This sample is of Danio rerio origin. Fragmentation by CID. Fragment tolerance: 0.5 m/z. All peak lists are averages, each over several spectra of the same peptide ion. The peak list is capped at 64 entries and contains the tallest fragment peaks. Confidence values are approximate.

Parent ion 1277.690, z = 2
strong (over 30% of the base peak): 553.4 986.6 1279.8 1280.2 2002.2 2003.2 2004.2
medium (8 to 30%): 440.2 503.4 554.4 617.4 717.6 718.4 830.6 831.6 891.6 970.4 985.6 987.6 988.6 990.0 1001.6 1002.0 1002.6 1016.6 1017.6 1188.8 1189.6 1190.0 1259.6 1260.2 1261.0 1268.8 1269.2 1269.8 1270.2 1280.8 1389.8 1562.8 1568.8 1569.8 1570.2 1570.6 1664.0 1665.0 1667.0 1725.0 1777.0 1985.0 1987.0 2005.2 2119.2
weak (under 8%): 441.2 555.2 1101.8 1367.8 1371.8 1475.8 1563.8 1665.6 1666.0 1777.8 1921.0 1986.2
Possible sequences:
- IPAGVDPGAITSSLSSDGVLTINTLR - strong, 90%
Formula: C110H188N30O39 | Theoretical neutral mass: 2553.3650 Da
Fragment matches:
1279.8  b14
2003.2  y20 isotope
2002.2  y20
986.6  y9
553.4  b6
987.6  y9 isotope
830.6  y7
1664.0  y16
1568.8  b17
1268.8  p-H2O²⁺
1001.6  y20²⁺
554.4  b6 isotope
1665.0  y16 isotope
717.6  y6
1188.8  y11
503.4  y4
891.6  b10
1562.8  y15
1777.0  y17
1569.8  b17 isotope
831.6  y7 isotope
1725.0  b19
1475.8  y14
1101.8  y10
1563.8  y15 isotope
1921.0  b21-H2O
1371.8  y13-NH3
1777.8  y17 isotope